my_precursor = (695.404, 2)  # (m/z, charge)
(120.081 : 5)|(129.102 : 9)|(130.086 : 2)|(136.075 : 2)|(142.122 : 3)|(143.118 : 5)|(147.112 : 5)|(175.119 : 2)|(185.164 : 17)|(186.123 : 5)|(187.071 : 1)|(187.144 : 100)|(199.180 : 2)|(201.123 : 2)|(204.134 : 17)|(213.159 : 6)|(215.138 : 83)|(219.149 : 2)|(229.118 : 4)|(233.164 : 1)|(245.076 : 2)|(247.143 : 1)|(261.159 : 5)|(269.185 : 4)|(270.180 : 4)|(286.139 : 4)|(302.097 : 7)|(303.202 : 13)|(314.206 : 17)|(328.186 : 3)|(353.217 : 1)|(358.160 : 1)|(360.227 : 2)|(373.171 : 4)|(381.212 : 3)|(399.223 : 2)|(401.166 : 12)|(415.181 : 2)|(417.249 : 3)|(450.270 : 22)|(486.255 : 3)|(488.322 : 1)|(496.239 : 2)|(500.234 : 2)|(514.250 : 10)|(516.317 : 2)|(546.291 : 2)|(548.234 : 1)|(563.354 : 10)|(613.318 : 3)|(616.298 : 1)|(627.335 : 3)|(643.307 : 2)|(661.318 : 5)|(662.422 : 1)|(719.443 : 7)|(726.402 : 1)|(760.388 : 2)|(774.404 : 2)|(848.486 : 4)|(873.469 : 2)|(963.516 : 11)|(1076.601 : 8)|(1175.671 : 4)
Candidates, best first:
1. TLVIDEGVIFVGK - almost certain
Modifications: none; Calculated mass: 1388.7915 Da; Backbone bonds with an ion: 11 of 12; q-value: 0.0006
Interpreted peaks:
immonium F	120.081
y1-H2O	129.102
y1-NH3	130.086
y1	147.112
int. LV-CO	185.164
y2-H2O	186.123
int. EG	187.071
a2	187.144
int. ID-CO	201.123
y2	204.134
int. LV	213.159
b2	215.138
int. FV-CO	219.149
int. ID	229.118
int. IF-CO	233.164
int. DE	245.076
int. FV	247.143
int. IF	261.159
int. GVI	270.180
int. EGV	286.139
int. DEG	302.097
y3	303.202
b3	314.206
int. VID	328.186
int. IDE	358.160
y7^2	360.227
int. EGVI	399.223
int. DEGV	401.166
int. IDEG	415.181
int. GVIF	417.249
y4	450.270
y5	563.354
y6	662.422
y7	719.443
y8	848.486
y9	963.516
y10	1076.601
y11	1175.671

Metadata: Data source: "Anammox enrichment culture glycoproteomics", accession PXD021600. Species in the dataset: Candidatus Kuenenia stuttgartensis and Candidatus Brocadia sapporoensis. Bead-beating lysis, TCA precipitation, reduction/alkylation, trypsin digestion, HLB desalting, optional ZIC glycopeptide enrichment or in-gel digestion; nanoLC C18 on Q Exactive Plus, DDA top10 (MS2 17K or 140K resolution). Conditions of this sample: material: enrichment culture biomass. Enzyme used for proteolysis: trypsin. Fragmentation type: HCD.